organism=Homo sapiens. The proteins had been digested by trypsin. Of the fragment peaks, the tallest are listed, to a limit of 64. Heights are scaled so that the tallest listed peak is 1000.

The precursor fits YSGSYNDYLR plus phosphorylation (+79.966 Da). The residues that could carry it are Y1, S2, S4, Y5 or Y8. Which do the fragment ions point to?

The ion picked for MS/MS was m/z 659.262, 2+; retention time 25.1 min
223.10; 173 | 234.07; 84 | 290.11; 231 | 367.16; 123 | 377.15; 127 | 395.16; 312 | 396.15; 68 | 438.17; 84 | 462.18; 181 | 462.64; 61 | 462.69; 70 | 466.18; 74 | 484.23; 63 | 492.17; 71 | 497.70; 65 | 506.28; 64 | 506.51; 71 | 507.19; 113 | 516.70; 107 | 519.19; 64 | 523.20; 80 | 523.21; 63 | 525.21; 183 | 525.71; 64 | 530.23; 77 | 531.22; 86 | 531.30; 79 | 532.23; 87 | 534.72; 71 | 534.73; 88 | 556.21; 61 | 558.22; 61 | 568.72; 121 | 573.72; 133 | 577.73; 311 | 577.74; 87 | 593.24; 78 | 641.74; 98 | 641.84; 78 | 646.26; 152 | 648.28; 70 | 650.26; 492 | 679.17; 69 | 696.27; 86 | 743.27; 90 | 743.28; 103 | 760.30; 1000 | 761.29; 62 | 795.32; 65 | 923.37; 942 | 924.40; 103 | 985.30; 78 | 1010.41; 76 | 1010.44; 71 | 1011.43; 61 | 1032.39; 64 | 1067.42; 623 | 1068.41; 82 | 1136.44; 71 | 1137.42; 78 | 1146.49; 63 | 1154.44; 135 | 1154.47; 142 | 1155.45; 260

The site of modification is Y8; the peptide is YSGSYNDY(ph)LR. Y8, not Y5, is consistent with b5 at 558.22, y4 at 646.26 and y5 at 760.30. The evidence from b4 at 395.16, y5 at 760.30 and y6 at 923.37 fits Y8 and not S4. y5 at 760.30, y6 at 923.37 and y8 at 1067.42 will fit Y8 but will not fit S2.

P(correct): 99%
Peak identities:
| m/z | ion |
|---|---|
| 760.30 | y5 |
| 923.37 | y6 |
| 1067.42 | y8 |
| 650.26 | prec-H2O^2 |
| 395.16 | b4 |
| 577.73 | y9^2 |
| 290.11 | b3-H2O |
| 525.21 | y8-H2O^2 |
| 462.18 | y6^2 |
| 223.10 | a2 |
| 646.26 | y4 |
| 1154.44 | y9 |
| 377.15 | b4-H2O |
| 367.16 | a4 |
| 568.72 | y9-H2O^2 |
| 743.27 | y5-NH3 |
| 1137.42 | y9-NH3 |
| 1136.44 | y9-H2O |
| 558.22 | b5 |